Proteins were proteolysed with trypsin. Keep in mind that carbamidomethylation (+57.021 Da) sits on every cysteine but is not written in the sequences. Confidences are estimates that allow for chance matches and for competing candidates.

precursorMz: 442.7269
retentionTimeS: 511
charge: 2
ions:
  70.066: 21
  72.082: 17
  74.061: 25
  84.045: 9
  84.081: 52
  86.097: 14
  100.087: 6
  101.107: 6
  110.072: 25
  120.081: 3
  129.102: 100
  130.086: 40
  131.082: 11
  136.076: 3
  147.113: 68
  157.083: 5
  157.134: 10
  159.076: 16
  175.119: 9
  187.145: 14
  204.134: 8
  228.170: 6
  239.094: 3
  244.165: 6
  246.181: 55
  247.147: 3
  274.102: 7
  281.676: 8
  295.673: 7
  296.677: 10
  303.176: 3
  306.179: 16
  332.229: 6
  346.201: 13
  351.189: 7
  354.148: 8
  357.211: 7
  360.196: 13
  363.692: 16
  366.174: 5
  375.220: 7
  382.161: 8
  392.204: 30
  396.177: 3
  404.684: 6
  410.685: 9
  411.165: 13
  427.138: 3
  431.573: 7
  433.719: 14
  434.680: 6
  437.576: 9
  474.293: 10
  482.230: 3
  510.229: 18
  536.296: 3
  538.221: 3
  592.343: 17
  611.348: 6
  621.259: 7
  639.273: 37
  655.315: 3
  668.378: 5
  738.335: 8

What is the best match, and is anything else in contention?
TGDHVEVK (0.99)

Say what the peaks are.
72.082: imm V, 74.061: a1, 84.045: imm E-H2O, 84.081: imm K-NH3, 101.107: imm K, 110.072: imm H, 129.102: y1-H2O, 130.086: y1-NH3, 131.082: a2, 147.113: y1, 159.076: b2, 228.170: y2-H2O, 246.181: y2, 274.102: b3, 306.179: y5^2, 357.211: y3-H2O, 363.692: y6^2, 366.174: internal HVE, 375.220: y3, 392.204: y7^2, 411.165: b4, 433.719: p-H2O^2, 474.293: y4, 510.229: b5, 611.348: y5, 621.259: b6-H2O, 639.273: b6, 738.335: b7

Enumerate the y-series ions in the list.
y1, y2, y3, y4, y5, y6 and y7.